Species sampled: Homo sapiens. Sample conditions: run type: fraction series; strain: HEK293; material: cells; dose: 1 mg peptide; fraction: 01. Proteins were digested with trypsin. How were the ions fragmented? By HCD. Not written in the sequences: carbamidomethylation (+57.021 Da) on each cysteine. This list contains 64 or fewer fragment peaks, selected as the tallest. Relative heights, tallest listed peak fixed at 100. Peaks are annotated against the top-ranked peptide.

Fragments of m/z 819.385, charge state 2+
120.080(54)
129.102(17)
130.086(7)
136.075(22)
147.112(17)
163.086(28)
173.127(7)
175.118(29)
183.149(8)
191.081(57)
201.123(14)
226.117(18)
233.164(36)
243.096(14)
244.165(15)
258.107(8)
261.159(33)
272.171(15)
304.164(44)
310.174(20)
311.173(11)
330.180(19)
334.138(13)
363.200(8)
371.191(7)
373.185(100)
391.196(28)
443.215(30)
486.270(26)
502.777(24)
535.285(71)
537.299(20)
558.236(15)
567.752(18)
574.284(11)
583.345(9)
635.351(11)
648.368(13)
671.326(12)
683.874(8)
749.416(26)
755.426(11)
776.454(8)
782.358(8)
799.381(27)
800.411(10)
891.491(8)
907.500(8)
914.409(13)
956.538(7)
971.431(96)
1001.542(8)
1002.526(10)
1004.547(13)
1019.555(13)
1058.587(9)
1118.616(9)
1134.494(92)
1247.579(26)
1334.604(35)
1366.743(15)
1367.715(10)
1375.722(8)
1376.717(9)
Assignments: 175.118 -> y1; 443.215 -> y3; 671.326 -> y5; 799.381 -> y6; 914.409 -> y7; 971.431 -> y8; 1134.494 -> y9; 567.752 -> y9^2; 1247.579 -> y10; 1334.604 -> y11; 191.081 -> b1; 304.164 -> b2; 391.196 -> b3; 782.358 -> y6-NH3; 373.185 -> b3-H2O; 486.270 -> b4-H2O; 163.086 -> a1; 363.200 -> a3; 173.127 -> internal LS-CO; 201.123 -> internal LS; 120.080 -> immonium F; 136.075 -> immonium Y
Best hit: [Carbamyl]-FLSLYGDQIDMHR
Estimated probability: 0.99
Formula: C72H108N20O22S
Calculated mass: 1636.7668 Da
Bond coverage: 10 of 12
Protein: Isochorismatase domain-containing protein 1 (ISOC1, Q96CN7)
Residues: 54-66
Protein's organism: Homo sapiens
Order not shown by the fragments: I9-D10, M11-H12